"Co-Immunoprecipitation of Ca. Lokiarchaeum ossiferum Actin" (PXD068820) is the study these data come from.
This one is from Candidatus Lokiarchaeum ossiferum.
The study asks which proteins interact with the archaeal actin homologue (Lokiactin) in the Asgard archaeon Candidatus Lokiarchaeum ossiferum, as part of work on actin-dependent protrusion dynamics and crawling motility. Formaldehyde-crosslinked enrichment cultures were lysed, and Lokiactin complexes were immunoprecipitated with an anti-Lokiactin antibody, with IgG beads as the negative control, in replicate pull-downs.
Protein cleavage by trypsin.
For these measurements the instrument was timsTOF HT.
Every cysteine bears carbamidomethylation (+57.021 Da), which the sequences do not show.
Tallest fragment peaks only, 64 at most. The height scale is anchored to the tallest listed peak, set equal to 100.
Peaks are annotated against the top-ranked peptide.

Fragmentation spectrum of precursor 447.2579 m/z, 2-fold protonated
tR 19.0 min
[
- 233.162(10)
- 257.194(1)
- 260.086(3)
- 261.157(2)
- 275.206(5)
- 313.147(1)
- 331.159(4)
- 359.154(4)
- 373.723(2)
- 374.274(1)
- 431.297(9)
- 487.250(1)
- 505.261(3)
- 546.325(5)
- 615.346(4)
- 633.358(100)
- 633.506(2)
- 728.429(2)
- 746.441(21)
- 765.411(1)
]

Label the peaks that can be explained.
- y2, 275.206
- y3, 374.274
- y4, 431.297
- y5, 546.325
- y6, 633.358
- y7, 746.441
- y7^2+, 373.723
- b2, 261.157
- y2-H2O, 257.194
- y6-H2O, 615.346
- y7-H2O, 728.429
- a2, 233.162
- internal-SDG, 260.086
- internal-SDGV, 359.154

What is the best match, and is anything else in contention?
{"FISDGVKK": 0.99}

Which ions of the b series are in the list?
b2.

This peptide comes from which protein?
Complement C3 (C3, Q2UVX4, Bos taurus), residues 919 to 926.

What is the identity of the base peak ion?
m/z 633.358 corresponds to y6, i.e. the last 6 residues (SDGVKK), charge 1+.